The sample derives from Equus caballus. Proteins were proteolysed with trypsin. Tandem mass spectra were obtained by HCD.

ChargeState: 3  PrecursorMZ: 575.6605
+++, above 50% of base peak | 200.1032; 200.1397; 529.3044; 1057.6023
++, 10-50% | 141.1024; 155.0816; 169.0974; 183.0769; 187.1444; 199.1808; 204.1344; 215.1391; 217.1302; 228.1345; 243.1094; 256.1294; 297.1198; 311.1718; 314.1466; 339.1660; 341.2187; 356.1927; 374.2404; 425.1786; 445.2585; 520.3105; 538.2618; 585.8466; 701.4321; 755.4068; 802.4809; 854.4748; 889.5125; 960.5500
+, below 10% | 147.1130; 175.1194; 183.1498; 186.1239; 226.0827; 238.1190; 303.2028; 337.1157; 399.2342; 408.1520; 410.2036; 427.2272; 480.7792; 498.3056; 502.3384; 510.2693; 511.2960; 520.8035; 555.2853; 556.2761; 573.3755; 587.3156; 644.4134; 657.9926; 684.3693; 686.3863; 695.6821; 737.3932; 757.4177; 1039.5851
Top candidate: GAAQNIIPASTGAAKAVGK
P(correct): 99%
Modifications: none
Elemental formula: C74H129N23O24
Backbone bonds with an ion: 14 of 18
Peaks accounted for: y(1) +K = 147.1130, y(2) +G = 204.1344, y(3) +V = 303.2028, y(4) +A = 374.2404, y(5) +K = 502.3384, y(6) +A = 573.3755, y(7) +A = 644.4134, y(8) +G = 701.4321, y(9) +T = 802.4809, y(10) +S = 889.5125, y(10) 2+ = 445.2585, y(11) +A = 960.5500, y(11) 2+ = 480.7792, y(12) +P = 1057.6023, y(12) 2+ = 529.3044, y(13) 2+ +I = 585.8466, b(3) +GAA = 200.1032, b(6) +QNI = 555.2853, y(2)-H2O = 186.1239, y(12)-H2O = 1039.5851, b(5)-NH3 = 425.1786, b(6)-NH3 = 538.2618, int(PA-CO) = 141.1024, int(PA) = 169.0974, int(AK) = 200.1397, int(NI) = 228.1345, int(PAS-H2O) = 238.1190, int(QN) = 243.1094, int(PAS) = 256.1294, int(AQN) = 314.1466, int(NII) = 341.2187, int(QNI) = 356.1927, int(AQNI) = 427.2272